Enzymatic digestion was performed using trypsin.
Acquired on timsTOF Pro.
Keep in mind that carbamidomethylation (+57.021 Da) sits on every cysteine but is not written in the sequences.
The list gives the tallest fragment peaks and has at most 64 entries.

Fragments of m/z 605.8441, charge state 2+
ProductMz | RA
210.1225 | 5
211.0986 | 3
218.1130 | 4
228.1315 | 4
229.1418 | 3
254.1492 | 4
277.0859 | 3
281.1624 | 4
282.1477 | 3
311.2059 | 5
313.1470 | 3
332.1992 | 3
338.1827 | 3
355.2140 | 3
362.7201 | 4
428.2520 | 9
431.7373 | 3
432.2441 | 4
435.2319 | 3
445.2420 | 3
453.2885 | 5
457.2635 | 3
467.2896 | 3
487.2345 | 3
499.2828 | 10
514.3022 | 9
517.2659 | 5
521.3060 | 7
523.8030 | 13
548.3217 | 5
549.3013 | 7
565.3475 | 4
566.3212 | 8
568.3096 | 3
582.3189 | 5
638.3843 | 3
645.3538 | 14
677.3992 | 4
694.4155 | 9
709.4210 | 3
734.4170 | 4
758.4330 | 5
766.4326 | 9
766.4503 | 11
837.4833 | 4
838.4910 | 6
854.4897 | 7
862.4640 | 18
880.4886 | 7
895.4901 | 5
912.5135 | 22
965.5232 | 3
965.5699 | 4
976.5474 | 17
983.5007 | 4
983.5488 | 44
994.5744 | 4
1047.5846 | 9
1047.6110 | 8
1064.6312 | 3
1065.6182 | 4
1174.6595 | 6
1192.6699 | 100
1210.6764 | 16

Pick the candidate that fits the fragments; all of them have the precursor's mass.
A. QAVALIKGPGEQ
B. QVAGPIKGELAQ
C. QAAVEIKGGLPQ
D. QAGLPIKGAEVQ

B (QVAGPIKGELAQ).

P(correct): 0.99
Labelled peaks: y2 at 218.11, y5 at 517.27, y6 at 645.35, y7 at 758.43, y8++ at 428.25, y9 at 912.51, y10 at 983.55, b2 at 228.13, b6 at 566.32, b7 at 694.42, b9 at 880.49, y8-H2O at 837.48, y9-NH3 at 895.49, y10-H2O at 965.52, b2-H2O at 210.12, b3-H2O at 281.16, b3-NH3 at 282.15, b4-H2O at 338.18, b5-H2O at 435.23, b6-H2O at 548.32, b6-NH3 at 549.30, b7-NH3 at 677.40, b8-NH3 at 734.42, b9-H2O at 862.46, b9-H2O++ at 431.74, b10-NH3 at 976.55, b11-NH3 at 1047.58, b11-H2O++ at 523.80, prec at 1210.68, int PIKGEL at 638.38